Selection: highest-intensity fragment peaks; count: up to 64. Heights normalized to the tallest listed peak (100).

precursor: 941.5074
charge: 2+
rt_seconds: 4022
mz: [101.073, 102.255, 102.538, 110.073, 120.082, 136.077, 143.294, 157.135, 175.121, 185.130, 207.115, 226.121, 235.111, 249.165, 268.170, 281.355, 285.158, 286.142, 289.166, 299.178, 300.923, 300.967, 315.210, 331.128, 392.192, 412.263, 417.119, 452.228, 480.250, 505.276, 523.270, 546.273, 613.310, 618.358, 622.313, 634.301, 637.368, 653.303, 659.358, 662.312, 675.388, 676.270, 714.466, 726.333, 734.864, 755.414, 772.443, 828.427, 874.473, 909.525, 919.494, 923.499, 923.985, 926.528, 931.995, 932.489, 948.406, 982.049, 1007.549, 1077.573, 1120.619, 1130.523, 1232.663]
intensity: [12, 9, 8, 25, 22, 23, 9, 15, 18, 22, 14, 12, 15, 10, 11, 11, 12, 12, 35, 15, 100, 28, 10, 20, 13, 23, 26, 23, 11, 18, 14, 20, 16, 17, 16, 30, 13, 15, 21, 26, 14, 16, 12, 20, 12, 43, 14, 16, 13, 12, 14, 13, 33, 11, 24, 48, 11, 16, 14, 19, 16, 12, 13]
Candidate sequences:
1. AIVAGLNLPMLIEAYGGR plus an aluminium ion in place of three protons (+23.958 Da), site not determined: 90%
Interpreted peaks: y1+ (175.121); y3+ (289.166); y4+ (452.228); y5+ (523.270); y6+ (676.270); y10+ (1130.523); y11++ (622.313); b2+ (185.130); b5+ (412.263); y11-H2O++ (613.310); a2+ (157.135); precursor-H2O++ (932.489); internal GLN (285.158); immonium Y (136.077)

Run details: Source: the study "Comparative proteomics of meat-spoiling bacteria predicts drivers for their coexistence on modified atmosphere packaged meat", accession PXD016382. Experimental condition: material: bacterial cells; medium: meat simulation medium; time: exponential growth phase. Enzyme used for proteolysis: trypsin. Fragmentation by HCD; spectra measured on Q Exactive HF-X.